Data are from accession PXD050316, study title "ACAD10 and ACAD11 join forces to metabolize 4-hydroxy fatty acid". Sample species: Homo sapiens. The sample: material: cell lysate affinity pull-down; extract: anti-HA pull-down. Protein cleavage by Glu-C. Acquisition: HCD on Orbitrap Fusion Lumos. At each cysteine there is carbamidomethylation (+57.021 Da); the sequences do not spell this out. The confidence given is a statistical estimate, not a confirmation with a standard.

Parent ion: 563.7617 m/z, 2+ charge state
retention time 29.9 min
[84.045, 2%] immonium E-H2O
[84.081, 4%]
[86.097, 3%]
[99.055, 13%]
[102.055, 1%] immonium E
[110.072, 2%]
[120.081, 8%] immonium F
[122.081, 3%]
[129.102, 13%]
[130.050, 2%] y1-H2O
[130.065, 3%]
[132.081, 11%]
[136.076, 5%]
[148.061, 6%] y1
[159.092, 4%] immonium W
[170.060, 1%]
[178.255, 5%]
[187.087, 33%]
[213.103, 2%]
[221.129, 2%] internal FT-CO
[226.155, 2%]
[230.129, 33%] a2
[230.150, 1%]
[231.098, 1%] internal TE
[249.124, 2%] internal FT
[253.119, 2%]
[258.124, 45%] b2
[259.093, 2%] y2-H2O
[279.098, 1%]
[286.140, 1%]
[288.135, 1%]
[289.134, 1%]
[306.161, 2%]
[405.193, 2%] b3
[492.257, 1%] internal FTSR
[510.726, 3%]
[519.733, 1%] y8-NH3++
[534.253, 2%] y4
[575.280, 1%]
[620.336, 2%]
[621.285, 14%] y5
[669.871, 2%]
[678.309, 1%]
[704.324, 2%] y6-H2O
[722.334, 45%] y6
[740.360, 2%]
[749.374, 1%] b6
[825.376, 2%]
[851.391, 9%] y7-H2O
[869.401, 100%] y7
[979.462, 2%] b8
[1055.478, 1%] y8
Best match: AWFTSRTEE (confidence 0.99)
Error: -0.2 ppm | Bond coverage: 7 of 8 | Species: Homo sapiens | Observed mass: 1125.509 Da | Residues whose order the peaks leave open: T7-E8